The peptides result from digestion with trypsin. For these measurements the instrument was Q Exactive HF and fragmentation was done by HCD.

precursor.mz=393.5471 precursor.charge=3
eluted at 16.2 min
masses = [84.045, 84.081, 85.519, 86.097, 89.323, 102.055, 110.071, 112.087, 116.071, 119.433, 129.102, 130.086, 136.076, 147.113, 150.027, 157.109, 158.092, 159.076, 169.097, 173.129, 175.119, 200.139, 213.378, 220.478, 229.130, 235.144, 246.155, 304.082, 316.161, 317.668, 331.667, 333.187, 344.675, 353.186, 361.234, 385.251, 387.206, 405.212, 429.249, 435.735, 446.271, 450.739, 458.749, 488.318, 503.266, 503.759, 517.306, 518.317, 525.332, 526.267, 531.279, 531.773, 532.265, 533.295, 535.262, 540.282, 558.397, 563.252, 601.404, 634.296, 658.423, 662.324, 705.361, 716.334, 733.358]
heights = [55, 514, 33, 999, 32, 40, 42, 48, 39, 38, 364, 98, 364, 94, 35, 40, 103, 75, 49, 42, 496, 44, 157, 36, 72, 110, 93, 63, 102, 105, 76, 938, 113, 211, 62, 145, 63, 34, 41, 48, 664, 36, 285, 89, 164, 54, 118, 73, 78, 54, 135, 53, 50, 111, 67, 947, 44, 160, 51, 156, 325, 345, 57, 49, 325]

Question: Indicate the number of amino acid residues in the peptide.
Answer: Residues: 10.

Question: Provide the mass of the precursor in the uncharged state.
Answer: 1177.619 Da, i.e. (m/z − 1.00728) × 3.

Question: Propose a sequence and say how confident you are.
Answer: VYRNEAISAR
How sure: 0.99

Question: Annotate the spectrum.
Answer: y1 (175.119); y2 (246.155); y3 (333.187); y4 (446.271); y5 (517.306); y8^2 (458.749); y9^2 (540.282); b5 (662.324); b5^2 (331.667); b6 (733.358); y1-H2O (157.109); y1-NH3 (158.092); y2-NH3 (229.130); y3-NH3 (316.161); y4-NH3 (429.249); y9-H2O^2 (531.279); y9-NH3^2 (531.773); b6-NH3 (716.334); a2 (235.144); SA internal (159.076); YRNE internal (563.252); immonium E-H2O (84.045); immonium L/I (86.097); immonium E (102.055); immonium R-NH3 (112.087); immonium Y (136.076)

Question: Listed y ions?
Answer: y1, y2, y3, y4, y5, y8 and y9.

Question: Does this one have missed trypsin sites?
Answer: No cut occurred after R3, so the count is 1.